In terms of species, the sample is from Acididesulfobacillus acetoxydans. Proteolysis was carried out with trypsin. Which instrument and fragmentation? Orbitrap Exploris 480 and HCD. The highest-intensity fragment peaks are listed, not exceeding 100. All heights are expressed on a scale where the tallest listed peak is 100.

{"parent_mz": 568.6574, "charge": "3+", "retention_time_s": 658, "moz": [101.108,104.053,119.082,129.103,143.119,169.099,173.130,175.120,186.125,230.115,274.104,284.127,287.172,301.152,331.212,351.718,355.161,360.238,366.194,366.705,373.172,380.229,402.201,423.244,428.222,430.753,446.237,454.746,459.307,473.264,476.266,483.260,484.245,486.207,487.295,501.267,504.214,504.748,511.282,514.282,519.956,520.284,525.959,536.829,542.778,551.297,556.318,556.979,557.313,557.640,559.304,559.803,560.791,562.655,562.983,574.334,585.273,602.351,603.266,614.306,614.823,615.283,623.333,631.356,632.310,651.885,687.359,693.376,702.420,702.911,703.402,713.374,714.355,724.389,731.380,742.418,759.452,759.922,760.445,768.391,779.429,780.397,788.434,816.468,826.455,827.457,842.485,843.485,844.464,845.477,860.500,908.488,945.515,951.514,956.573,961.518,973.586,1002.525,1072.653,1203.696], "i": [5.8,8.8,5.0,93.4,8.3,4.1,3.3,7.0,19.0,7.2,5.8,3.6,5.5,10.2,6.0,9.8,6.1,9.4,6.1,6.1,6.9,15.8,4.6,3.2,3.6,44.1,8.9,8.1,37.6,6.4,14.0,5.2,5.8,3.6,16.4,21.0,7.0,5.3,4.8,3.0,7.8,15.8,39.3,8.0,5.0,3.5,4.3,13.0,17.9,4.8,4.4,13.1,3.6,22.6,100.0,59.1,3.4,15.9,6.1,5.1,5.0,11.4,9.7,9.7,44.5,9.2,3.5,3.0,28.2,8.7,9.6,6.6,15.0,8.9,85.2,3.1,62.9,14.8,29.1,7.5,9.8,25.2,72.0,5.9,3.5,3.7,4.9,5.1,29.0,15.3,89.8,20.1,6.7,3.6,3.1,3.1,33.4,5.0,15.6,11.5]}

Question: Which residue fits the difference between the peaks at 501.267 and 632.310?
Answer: Subtraction gives 131.043, which matches the residue mass of methionine (M) (131.040).

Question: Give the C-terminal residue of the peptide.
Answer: Lysine, symbol K.

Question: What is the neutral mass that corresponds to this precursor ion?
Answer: 1702.950 Da, which is the difference m/z − 1.00728 multiplied by 3.

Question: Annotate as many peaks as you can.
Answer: 101.11 = a_1, 104.05 = M immonium, 129.10 = y_1-H2O, 169.10 = b_2-NH3, 186.13 = b_2, 274.10 = internal-GDT, 284.13 = b_3-NH3, 287.17 = internal-TGK, 301.15 = b_3, 351.72 = y_6^2, 360.24 = y_3, 366.19 = b_7^2, 373.17 = internal-GDTV, 380.23 = y_7^2, 402.20 = b_4, 430.75 = y_8^2, 459.31 = y_4, 473.26 = b_9^2, 483.26 = b_5-H2O, 484.25 = b_5-NH3, 487.30 = y_9^2, 501.27 = b_5, 525.96 = y_15^3, 536.83 = y_10^2, 556.32 = y_5-H2O, 557.31 = y_5-NH3, 562.66 = precursor-H2O^3, 562.98 = precursor-NH3^3, 574.33 = y_5, 602.35 = y_11^2, 614.31 = b_6-H2O, 614.82 = b_12-NH3^2, 615.28 = b_6-NH3, 623.33 = b_12^2, 632.31 = b_6, 651.89 = y_12^2, 713.37 = b_7-H2O, 714.36 = b_7-NH3, 731.38 = b_7, 742.42 = y_7-NH3, 759.45 = y_7, 759.92 = y_14^2, 779.43 = b_15^2, 788.43 = y_15^2, 816.47 = a_8, 826.46 = b_8-H2O, 827.46 = b_8-H2O+i, 842.49 = y_8-H2O, 843.49 = y_8-H2O+i, 844.46 = b_8, 860.50 = y_8, 945.52 = b_9, 973.59 = y_9, 1002.53 = b_10, 1072.65 = y_10, 1203.70 = y_11

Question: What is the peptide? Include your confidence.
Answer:
1. KGDTVMVITGKDVGRK (99%)